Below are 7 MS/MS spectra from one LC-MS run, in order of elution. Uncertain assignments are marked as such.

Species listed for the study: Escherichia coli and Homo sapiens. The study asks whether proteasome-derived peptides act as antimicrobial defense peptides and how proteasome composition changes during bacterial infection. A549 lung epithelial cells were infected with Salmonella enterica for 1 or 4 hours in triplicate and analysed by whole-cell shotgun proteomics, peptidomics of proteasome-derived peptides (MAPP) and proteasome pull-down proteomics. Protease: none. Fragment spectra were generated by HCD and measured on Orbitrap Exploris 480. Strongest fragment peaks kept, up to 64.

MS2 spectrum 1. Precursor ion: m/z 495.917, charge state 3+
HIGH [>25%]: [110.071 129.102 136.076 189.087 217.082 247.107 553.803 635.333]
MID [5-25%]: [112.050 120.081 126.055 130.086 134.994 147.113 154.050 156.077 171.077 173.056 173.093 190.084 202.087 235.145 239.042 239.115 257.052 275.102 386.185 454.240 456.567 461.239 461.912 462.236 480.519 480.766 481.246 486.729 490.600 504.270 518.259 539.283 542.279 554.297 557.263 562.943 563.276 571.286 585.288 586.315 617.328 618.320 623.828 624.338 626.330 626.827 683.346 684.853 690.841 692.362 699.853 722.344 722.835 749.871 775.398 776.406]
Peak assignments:
mz,ion
147.113,y1+
504.270,y8++
553.803,y9++
635.333,y10++
699.853,y11++
217.082,b2+
722.344,b6+
129.102,y1-H2O+
130.086,y1-NH3+
626.330,y10-H2O++
626.827,y10-NH3++
690.841,y11-H2O++
189.087,a2+
136.076,Imm-Y
Candidate peptides:
- SEYVSRMKETQK: 98%
Chemical formula: C62H104N18O22S | Taxon: Homo sapiens

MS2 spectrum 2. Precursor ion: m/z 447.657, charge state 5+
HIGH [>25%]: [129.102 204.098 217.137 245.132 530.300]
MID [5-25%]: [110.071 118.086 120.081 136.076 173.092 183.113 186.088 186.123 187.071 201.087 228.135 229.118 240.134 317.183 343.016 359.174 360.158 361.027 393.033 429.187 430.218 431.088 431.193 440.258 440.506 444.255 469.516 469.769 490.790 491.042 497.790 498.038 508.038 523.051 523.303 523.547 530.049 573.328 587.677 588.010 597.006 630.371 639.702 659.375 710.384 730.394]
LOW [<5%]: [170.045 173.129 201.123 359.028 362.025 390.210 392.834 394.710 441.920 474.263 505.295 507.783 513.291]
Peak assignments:
mz,ion
118.086,y1+
573.328,b5+
201.123,y2-H2O+
240.134,b2-H2O+
444.255,parent-NH3^5
Candidate peptides:
- KETTITRKLVDGKMVVESTV: 30%

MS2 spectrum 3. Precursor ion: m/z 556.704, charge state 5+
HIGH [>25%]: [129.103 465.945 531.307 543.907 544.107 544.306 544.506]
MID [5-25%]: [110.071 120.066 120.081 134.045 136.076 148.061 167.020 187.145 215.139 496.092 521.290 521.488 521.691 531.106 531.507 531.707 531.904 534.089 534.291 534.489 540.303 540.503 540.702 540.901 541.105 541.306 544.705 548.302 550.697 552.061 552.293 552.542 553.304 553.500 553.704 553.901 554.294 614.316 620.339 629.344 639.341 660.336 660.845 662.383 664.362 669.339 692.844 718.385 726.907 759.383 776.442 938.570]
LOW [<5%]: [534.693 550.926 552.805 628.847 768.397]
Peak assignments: no ion series assigned
Candidate peptides: no peptide assigned

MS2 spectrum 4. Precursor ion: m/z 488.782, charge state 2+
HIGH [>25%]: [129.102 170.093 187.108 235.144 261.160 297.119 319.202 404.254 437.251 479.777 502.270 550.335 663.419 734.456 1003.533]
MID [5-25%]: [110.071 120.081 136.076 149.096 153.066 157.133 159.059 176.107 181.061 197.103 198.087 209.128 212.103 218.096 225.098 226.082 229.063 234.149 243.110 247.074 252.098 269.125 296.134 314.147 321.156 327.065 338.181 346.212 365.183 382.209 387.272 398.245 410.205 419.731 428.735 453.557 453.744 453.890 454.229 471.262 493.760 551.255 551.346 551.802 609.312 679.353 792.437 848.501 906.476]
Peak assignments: no ion series assigned
Candidate peptides: no reliable match

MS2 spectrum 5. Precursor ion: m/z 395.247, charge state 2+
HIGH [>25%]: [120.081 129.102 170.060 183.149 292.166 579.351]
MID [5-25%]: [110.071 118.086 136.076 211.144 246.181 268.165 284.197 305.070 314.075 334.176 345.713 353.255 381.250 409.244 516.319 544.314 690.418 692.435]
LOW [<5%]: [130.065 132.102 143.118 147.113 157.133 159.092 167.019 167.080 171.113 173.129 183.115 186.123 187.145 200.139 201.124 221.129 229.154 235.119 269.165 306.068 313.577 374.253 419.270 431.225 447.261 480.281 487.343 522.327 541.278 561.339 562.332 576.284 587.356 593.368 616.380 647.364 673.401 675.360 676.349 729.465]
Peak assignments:
mz,ion
118.086,y1+
246.181,y2+
409.244,y3+
522.327,y4+
579.351,y5+
692.435,y6+
211.144,b2+
268.165,b3+
381.250,b4+
544.314,b5+
229.154,y2-NH3+
183.149,a2+
353.255,a4+
516.319,a5+
284.197,internal IGI
334.176,internal GIY
447.261,internal IGIY
136.076,Imm-Y
Candidate peptides:
- PIGIYKV: 90%
Chemical formula: C39H64N8O9

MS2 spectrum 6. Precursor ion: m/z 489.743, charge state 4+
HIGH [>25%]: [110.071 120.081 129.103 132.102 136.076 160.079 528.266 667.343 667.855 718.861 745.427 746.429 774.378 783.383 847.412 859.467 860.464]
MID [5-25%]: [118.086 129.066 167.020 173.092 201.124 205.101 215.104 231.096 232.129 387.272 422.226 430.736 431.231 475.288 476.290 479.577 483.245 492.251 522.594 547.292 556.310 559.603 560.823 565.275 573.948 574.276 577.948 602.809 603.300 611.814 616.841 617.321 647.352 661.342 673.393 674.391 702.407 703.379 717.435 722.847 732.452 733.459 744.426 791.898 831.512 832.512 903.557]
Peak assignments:
mz,ion
132.102,y1+
483.245,b8++
547.292,b9++
611.814,b10++
661.342,b11++
718.861,b12++
479.577,b12+++
783.383,b13++
522.594,b13+++
847.412,b14++
565.275,b14+++
602.809,b10-H2O++
603.300,b10-NH3++
774.378,b13-H2O++
120.081,Imm-F
Candidate peptides:
- VFRGRMSMKEVDEQML: 98%
Chemical formula: C82H138N24O25S3

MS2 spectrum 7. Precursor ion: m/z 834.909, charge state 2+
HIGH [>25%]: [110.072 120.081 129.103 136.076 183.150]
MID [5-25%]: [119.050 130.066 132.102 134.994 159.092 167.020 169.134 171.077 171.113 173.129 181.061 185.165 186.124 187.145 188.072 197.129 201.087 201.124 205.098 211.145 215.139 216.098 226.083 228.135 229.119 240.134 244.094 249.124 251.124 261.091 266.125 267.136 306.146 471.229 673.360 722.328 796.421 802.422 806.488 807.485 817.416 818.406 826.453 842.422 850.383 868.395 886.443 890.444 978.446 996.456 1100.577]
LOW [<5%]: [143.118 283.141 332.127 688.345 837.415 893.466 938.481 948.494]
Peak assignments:
mz,ion
132.102,y1+
673.360,y6+
266.125,b2+
868.395,b7+
996.456,b8+
850.383,b7-H2O+
978.446,b8-H2O+
110.072,Imm-H
159.092,Imm-W
Candidate peptides:
- HQWSETVQPIMEAL: 60%